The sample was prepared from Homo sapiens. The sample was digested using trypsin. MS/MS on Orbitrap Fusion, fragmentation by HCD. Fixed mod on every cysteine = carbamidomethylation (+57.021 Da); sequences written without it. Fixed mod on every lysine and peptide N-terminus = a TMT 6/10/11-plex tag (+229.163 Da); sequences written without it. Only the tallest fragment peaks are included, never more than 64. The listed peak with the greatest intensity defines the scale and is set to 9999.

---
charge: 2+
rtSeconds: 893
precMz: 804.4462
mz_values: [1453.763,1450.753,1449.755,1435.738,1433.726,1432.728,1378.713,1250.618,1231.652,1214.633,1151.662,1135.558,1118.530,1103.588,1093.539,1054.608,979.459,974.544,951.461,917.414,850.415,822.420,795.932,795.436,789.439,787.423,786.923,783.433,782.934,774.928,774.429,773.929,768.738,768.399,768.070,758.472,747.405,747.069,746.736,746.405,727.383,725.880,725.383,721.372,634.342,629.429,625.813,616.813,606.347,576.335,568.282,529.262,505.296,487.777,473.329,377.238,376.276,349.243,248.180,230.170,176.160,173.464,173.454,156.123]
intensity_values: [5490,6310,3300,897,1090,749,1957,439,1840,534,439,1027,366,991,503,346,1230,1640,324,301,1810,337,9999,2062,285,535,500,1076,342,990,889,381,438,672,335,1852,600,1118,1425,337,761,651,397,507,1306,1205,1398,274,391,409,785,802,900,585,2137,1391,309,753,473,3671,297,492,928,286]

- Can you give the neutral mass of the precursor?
  Multiplying (m/z − 1.00728) by 2 gives a neutral mass of 1606.878 Da.

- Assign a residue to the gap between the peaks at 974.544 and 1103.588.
  The observed gap, 129.044, agrees with the residue mass of glutamate (E), 129.043.

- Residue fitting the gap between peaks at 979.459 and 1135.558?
  Measured gap 156.099 versus residue mass 156.101: a match to arginine (R).

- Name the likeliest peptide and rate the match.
  FQESEERPK, 0.99

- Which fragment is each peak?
  cleaved tag at 230.170, a1 at 349.243, y1 at 376.276, b1 at 377.238, y2 at 473.329, y6²⁺ at 487.777, b2 at 505.296, b7²⁺ at 568.282, a3 at 606.347, b8²⁺ at 616.813, y3 at 629.429, b3 at 634.342, b4 at 721.372, y4 at 758.472, precursor-H2O²⁺ at 795.436, precursor-NH3²⁺ at 795.932, a5 at 822.420, b5 at 850.415, a6 at 951.461, y6 at 974.544, b6 at 979.459, y7 at 1103.588, b7-NH3 at 1118.530, b7 at 1135.558, y8-NH3 at 1214.633, y8 at 1231.652

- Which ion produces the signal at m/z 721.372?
  The peak at m/z 721.372 is the ion b4, which here means the first 4 residues (FQES), charge 1+.

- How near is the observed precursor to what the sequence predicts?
  Calculated m/z: 804.4433; error: +3.6 ppm.